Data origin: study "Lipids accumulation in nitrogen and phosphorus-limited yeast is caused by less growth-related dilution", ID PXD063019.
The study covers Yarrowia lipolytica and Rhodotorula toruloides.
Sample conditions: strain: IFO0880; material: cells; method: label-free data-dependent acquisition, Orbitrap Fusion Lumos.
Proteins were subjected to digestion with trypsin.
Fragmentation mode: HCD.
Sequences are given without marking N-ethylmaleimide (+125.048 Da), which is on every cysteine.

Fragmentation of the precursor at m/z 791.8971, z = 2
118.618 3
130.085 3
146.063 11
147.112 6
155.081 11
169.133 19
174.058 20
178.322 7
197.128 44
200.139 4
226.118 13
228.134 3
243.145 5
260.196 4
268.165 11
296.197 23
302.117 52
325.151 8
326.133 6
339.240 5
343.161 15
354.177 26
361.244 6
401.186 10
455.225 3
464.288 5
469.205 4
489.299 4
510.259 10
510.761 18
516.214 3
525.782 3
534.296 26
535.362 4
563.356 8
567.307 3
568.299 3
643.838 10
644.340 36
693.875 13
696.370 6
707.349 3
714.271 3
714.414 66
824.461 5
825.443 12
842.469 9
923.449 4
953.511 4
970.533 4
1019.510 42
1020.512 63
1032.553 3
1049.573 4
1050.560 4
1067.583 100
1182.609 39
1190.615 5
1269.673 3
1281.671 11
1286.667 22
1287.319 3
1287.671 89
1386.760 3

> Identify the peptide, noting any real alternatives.
(+42.01)-MQVDPQQPQQTLK, 99%

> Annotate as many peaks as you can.
1067.58 y9 | 714.41 y6 | 302.12 b2 | 1182.61 y10 | 534.30 y9++ | 354.18 int PQQ | 174.06 b1 | 343.16 int QVD | 226.12 int PQ | 825.44 y7-NH3 | 1281.67 y11 | 146.06 a1 | 401.19 b3 | 842.47 y7 | 361.24 y3 | 696.37 y12-H2O++ | 147.11 y1 | 824.46 y7-H2O | 469.21 int DPQQ | 970.53 y8 | 953.51 y8-NH3 | 1050.56 y9-NH3 | 200.14 int QV-CO | 260.20 y2 | 1049.57 y9-H2O | 489.30 y4 | 455.23 int PQQT | 130.09 y1-NH3 | 707.35 int PQQPQQ | 525.78 y9-NH3++ | 228.13 int QV | 516.21 b4